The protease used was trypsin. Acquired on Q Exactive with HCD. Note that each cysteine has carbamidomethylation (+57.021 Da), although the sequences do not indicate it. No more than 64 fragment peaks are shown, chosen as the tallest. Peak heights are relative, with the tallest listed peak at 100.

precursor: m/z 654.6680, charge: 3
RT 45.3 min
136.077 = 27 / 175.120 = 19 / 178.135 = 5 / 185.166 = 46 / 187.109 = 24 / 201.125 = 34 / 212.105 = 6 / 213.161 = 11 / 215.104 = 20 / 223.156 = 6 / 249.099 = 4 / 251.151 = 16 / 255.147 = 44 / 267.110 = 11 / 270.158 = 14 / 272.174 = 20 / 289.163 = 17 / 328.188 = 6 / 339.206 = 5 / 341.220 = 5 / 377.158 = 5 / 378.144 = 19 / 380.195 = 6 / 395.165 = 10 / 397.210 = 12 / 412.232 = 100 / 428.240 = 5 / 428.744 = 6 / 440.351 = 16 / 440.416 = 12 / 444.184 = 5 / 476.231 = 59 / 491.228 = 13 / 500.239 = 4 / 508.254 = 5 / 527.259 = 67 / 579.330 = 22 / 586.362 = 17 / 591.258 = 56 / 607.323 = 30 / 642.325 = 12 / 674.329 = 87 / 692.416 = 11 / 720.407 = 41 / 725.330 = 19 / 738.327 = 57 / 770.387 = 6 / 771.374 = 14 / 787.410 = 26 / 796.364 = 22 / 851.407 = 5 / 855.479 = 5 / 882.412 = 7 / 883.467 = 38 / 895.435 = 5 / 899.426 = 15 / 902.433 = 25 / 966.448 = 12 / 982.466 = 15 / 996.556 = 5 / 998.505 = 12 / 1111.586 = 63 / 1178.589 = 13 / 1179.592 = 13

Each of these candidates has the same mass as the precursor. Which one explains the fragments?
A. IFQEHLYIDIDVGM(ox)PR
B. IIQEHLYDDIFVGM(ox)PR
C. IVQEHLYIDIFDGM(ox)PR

C. Compare the matched b and y ions: 4 for A, 3 for B and 14 for C.

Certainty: confident
Fragment ions: imm. Y at 136.077 | y1 at 175.120 | a2 at 185.166 | b2 at 213.161 | HL-CO internal at 223.156 | EH-H2O internal at 249.099 | HL internal at 251.151 | y2-NH3 at 255.147 | EH internal at 267.110 | y2 at 272.174 | b3 at 341.220 | EHL internal at 380.195 | y4-CH4SO at 412.232 | y4 at 476.231 | QEHL internal at 508.254 | y5-CH4SO at 527.259 | a5 at 579.330 | y5 at 591.258 | b5 at 607.323 | y6-CH4SO at 674.329 | a6 at 692.416 | b6 at 720.407 | y6 at 738.327 | y7-CH4SO at 787.410 | y7 at 851.407 | a7 at 855.479 | b7 at 883.467 | y8 at 966.448 | b8 at 996.556 | b9 at 1111.586 | y10-CH4SO at 1178.589 | y10-CH4SO M+1 at 1179.592